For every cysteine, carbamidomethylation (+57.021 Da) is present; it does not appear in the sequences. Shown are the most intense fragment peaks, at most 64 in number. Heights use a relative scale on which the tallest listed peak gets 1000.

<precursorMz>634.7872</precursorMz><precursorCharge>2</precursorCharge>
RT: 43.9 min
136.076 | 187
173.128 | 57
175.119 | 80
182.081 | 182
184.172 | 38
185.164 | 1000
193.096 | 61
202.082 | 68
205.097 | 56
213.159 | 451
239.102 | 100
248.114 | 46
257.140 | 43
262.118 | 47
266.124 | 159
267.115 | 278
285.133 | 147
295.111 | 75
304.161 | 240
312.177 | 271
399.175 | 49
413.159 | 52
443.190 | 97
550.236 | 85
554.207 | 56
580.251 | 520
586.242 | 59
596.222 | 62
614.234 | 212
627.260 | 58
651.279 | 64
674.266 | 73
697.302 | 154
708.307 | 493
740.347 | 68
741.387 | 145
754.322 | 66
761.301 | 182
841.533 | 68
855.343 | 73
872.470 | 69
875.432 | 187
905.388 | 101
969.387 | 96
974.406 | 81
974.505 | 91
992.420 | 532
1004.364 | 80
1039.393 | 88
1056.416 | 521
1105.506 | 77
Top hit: VLSNM[Oxidation]GAHFGGY - 0.99
Modifications: oxidation on M5; Chemical formula: C56H81N15O17S; Calculated mass: 1267.5656 Da; Explained intensity: 64%; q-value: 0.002; Source protein: Troponin T, slow skeletal muscle (Tnnt1, O88346); Location: 153-164; Termini: one end was not made by the enzyme; Residues whose order the peaks leave open: V1-L2, F9-G10
Fragment annotation:
a2: 185.164
y10-64: 992.420
y10: 1056.416
y5: 580.251
y7: 708.307
b2: 213.159
immonium Y: 136.076
y1: 182.081
GAH internal: 266.124
HF internal: 285.133
y9-64: 905.388
y2: 239.102
y4: 443.190
y9: 969.387
y10-17: 1039.393
y11-64: 1105.506
y8: 855.343
SN internal: 202.082
y6: 651.279
FG internal: 205.097
M[Oxidation]GAH internal: 413.159
HFGG internal: 399.175
FGG internal: 262.118
HF-28 internal: 257.140

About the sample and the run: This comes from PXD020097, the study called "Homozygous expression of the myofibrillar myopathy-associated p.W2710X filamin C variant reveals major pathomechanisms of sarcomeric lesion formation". This one is from Mus musculus. Conditions of this sample: material: soleus muscle fiber sarcoplasm, laser-microdissected; extract: tryptic digest. Protease: trypsin. Measured on Q Exactive.